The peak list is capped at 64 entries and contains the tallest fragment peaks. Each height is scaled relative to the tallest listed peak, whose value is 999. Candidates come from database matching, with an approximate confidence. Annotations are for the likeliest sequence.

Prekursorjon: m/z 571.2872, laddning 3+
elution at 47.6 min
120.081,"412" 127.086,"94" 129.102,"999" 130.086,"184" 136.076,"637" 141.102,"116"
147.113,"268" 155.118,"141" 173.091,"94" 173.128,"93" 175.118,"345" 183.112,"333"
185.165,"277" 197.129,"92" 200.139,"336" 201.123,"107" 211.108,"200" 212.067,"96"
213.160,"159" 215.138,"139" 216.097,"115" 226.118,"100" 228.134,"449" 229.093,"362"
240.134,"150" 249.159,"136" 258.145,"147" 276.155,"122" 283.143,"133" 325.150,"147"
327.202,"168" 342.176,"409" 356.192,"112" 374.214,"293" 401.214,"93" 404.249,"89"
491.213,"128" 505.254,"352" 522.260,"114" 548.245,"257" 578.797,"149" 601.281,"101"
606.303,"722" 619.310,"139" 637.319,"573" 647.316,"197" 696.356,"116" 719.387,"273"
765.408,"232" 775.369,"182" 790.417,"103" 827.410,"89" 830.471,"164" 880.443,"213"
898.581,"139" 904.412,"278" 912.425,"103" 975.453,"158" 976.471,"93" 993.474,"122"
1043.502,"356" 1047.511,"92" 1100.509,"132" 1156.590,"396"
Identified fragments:
175.118,y1 +R
374.214,y3 +AQ
505.254,y4 +M
606.303,y5 +T
719.387,y6 +L
790.417,y7 +A
1047.511,y9 +QE
548.245,b5-H2O
647.316,b6-H2O
775.369,b7-H2O
904.412,b8-H2O
975.453,b9-H2O
173.091,a2
Top candidate: EAVEHVQEALTMAQR
Match probability: 0.98
Modifications: none
Monoisotopic mass: 1710.8359 Da
Precursor error: +2.2 ppm
Share of listed intensity explained: 24%
Cleavages seen: 7 of 14
Species: Dreissena polymorpha
Precursor neutral mass: 1710.840 Da

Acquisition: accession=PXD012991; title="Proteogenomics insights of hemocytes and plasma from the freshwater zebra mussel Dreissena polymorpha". The biological material was derived from Dreissena polymorpha. Protease: trypsin. Measurements were performed with Q Exactive as the instrument.